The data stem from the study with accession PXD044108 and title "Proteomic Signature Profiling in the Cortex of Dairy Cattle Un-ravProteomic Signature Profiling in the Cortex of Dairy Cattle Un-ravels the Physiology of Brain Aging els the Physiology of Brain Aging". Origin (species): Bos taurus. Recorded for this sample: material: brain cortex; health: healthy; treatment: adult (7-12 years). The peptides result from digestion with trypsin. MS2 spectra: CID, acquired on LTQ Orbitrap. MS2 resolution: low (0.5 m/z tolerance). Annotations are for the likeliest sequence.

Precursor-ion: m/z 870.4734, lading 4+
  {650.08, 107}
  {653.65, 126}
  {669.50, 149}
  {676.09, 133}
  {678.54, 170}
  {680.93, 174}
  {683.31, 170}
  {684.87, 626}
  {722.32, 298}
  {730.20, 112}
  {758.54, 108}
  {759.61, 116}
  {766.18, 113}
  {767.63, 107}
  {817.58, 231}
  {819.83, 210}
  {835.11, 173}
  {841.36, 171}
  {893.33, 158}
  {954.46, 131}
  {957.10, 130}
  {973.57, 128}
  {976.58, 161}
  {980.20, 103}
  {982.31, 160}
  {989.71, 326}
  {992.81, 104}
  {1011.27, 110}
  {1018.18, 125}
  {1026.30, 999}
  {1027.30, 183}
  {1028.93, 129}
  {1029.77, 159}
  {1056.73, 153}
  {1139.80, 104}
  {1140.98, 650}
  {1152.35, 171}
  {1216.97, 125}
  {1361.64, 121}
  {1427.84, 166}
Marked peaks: {"y10": 1139.80, "y19^2+": 1026.30, "y20^3+ +L": 722.32, "b7": 758.54, "b13": 1427.84, "y27^3+ or b28^3+": 989.71}
Putative peptide: DAVLLVFANKQDLPNAMNAAEITDKLGLHSLR as its M+1 isotope (confidence 0.45) or DAVLLVFANKQDLPNAMN[Deamidated]AAEITDKLGLHSLR (confidence 0.05)
The extra dalton could be deamidation or an isotope peak.
Neutral mass: 3477.864 Da (M+1 peak)